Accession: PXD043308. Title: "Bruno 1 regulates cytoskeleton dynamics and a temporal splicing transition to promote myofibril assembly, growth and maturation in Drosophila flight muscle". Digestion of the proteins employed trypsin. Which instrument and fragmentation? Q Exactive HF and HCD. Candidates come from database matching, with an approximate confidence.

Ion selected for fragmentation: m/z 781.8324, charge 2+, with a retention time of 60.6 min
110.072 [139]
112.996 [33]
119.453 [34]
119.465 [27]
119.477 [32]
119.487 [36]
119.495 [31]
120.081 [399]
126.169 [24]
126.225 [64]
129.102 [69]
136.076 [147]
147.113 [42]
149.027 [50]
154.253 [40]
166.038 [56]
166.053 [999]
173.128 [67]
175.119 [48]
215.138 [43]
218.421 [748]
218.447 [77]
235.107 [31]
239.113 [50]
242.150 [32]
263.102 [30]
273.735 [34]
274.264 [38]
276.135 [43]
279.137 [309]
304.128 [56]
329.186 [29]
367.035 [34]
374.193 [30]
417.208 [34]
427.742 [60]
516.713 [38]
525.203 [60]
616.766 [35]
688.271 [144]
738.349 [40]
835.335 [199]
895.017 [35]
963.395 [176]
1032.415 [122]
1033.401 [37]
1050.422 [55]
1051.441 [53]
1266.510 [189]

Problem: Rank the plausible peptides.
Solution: THGNDYFQSFSIM(+15.99)
Estimated confidence: very strong, 99%

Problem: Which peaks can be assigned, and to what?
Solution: 110.072 [imm. H], 120.081 [imm. F], 136.076 [imm. Y], 166.053 [y1], 215.138 [y2-CH4SO], 235.107 [int SF], 239.113 [b2], 276.135 [int FQ], 279.137 [y2], 516.713 [b9-H2O++], 525.203 [b5], 688.271 [b6], 835.335 [b7], 963.395 [b8], 1032.415 [b9-H2O], 1033.401 [b9-NH3], 1050.422 [b9], 1266.510 [b11-H2O]

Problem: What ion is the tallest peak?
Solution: Identity of m/z 166.053: y1 - the last residue (M), charge 1+.

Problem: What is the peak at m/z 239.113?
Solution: The m/z 239.113 peak is b2, meaning the first 2 residues (TH), charge 1+.

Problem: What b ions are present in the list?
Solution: b2, b5, b6, b7, b8 and b9.